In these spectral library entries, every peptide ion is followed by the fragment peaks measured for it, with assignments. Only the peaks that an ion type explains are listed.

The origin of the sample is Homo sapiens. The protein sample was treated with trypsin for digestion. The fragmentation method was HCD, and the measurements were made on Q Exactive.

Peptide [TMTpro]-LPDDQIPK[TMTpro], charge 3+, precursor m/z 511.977
  m=418.298;h=1000 b1
  m=548.372;h=654 y2
  m=451.320;h=370 y1
  m=745.405;h=252 b4
  m=390.303;h=246 a1
  m=274.690;h=230 y2 2+
  m=305.214;h=207 cleaved tag
  m=328.114;h=192 int. PDD
  m=630.378;h=185 b3
  m=873.463;h=135 b5
  m=213.087;h=78 int. PD
  m=101.071;h=72 Imm-Q
  m=456.172;h=43 int. PDDQ
  m=845.468;h=38 a5
  m=244.093;h=27 int. DQ
  m=185.092;h=21 int. PD-CO
Match probability: 99%

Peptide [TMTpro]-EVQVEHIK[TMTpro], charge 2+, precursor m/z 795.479
  m=451.320;h=1000 y1
  m=889.495;h=866 b5
  m=434.257;h=841 b1
  m=661.383;h=814 b3
  m=1026.553;h=627 b6
  m=701.463;h=627 y3
  m=564.404;h=538 y2
  m=760.452;h=507 b4
  m=533.325;h=421 b2
  m=830.506;h=299 y4
  m=110.072;h=297 Imm-H
  m=305.214;h=258 cleaved tag
  m=998.559;h=219 a6
  m=1139.635;h=186 b7
  m=929.573;h=175 y5
  m=406.262;h=159 a1
  m=633.388;h=137 a3
  m=732.457;h=115 a4
  m=1156.698;h=110 y7
  m=812.495;h=101 y4-H2O
  m=861.501;h=101 a5
  m=505.331;h=91 a2
  m=251.150;h=83 int. HI
  m=366.177;h=79 int. VEH
  m=267.109;h=75 int. EH
  m=1057.628;h=73 y6
  m=228.134;h=69 int. VQ
  m=101.071;h=61 Imm-Q
  m=1040.608;h=60 y6-NH3
  m=223.155;h=56 int. HI-CO
Match probability: 99%